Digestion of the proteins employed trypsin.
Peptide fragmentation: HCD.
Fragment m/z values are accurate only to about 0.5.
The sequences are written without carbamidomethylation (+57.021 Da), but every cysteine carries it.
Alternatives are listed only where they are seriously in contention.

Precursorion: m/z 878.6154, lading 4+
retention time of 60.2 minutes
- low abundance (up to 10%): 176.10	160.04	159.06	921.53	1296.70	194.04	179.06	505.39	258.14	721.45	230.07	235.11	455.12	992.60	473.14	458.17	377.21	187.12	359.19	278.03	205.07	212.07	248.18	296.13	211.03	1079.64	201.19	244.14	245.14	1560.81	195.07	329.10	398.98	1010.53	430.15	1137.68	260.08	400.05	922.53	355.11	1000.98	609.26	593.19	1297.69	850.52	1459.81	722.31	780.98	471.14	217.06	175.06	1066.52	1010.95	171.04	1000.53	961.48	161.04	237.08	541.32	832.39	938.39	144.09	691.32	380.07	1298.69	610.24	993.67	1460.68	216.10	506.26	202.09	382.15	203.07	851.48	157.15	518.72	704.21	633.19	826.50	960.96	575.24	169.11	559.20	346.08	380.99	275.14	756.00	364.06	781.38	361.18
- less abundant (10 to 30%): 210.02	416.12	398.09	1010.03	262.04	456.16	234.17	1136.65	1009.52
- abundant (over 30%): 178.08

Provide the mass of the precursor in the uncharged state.
Take the m/z, subtract 1.00728, multiply what remains by 4, and you get 3510.432 Da.

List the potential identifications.
#1 NFDAGWCSIGASNNPCAETYCGSAAESEKETK (almost certain)

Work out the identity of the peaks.
y2	248.18
y6	721.45
y7	850.52
y8	921.53
y9	992.60
y10	1079.64
y11	1136.65
y12	1296.70
y13	1459.81
y14	1560.81
y17(2+)	960.96
y18(2+)	1009.52
y19(2+)	1066.52
b2	262.04
b6	691.32
b8	938.39
a2	234.17
Imm-W	159.06
y6 isotope	722.31
y8 isotope	922.53
y9 isotope	993.67
y11 isotope	1137.68
y12 isotope	1297.69
y13 isotope	1460.68

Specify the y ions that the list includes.
y2, y6, y7, y8, y9, y10, y11, y12, y13, y14, y17, y18 and y19.

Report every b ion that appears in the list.
b2, b6 and b8.

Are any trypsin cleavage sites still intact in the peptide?
Missed cleavages: 1; C-terminal to K29.